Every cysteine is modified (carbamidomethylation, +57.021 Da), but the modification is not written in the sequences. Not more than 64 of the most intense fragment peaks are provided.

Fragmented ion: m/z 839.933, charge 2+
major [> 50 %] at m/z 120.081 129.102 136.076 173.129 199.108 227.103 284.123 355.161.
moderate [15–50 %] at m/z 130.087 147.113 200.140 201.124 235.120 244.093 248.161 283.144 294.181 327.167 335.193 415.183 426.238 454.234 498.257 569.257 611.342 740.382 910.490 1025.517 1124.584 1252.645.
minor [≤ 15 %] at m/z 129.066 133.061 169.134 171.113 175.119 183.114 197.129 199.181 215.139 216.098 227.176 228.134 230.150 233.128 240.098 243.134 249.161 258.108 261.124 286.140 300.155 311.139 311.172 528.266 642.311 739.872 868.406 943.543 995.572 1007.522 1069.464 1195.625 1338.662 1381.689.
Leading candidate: SLPEGAVN(+0.98)GIEIYSTK
Assignment confidence: firm, 99%
Lower-ranked matches: none close
Chemical formula: C74H119N17O27
Calculated mass: 1677.8461 Da
Explained intensity: 58%
Bonds covered: 13 of 15
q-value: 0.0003
Annotated peaks:
y1-H2O: 129.102
y1-NH3: 130.087
imm. Y: 136.076
y1: 147.113
a2: 173.129
b2-H2O: 183.114
b2: 201.124
int(GAV): 228.134
y2-H2O: 230.150
int(EGA-H2O): 240.098
y2: 248.161
int(EGA): 258.108
int(PEG): 284.123
int(AVN(+0.98)): 286.140
int(GIE): 300.155
y3: 335.193
int(PEGA): 355.161
int(N(+0.98)GIE): 415.183
int(PEGAV): 454.234
y4: 498.257
int(PEGAVN(+0.98)): 569.257
y5: 611.342
y14 2+: 739.872
y6: 740.382
y8: 910.490
y9: 1025.517
y10: 1124.584
y11: 1195.625
y12: 1252.645
y13: 1381.689

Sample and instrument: The protein sample was treated with trypsin for digestion. For these measurements the instrument was Q Exactive and fragmentation was done by HCD.